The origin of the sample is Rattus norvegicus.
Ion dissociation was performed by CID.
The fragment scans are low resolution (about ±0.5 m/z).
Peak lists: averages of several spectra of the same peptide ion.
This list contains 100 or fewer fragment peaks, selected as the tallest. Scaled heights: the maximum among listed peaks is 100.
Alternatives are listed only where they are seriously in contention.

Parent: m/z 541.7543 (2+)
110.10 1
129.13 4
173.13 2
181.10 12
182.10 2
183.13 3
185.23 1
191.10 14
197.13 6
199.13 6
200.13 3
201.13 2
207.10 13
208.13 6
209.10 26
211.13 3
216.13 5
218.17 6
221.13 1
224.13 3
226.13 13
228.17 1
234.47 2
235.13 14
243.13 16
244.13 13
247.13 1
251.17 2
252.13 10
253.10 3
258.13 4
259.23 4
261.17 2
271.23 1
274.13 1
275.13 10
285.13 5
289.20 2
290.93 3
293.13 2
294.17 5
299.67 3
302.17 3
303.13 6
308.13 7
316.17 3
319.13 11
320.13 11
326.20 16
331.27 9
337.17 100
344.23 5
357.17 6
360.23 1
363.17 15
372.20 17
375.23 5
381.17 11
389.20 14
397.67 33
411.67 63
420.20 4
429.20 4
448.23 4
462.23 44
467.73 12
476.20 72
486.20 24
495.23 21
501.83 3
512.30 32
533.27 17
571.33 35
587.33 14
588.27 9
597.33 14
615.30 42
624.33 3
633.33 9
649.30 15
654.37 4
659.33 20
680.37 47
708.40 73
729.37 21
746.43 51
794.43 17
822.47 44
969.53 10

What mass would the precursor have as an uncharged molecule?
Computed: 1081.494 Da. Method: (m/z − 1.00728) × 2.

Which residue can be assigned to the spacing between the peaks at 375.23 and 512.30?
The spacing comes out at 137.07. That corresponds to histidine (H), residue mass 137.06.

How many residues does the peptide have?
Peptide length = 9 residues.

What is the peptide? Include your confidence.
Q[Gln->pyro-Glu]PQPHHNEL
Probability: 99%
Alternatives: none close

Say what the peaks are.
261.17 y2; 375.23 y3; 512.30 y4; 649.30 y5; 746.43 y6; 486.20 y8(2+); 209.10 b2; 337.17 b3; 571.33 b5; 708.40 b6; 822.47 b7; 411.67 b7(2+); 476.20 b8(2+); 243.13 y2-H2O; 357.17 y3-H2O; 495.23 y4-NH3; 729.37 y6-NH3; 191.10 b2-H2O; 319.13 b3-H2O; 181.10 a2; 794.43 a7; 110.10 imm H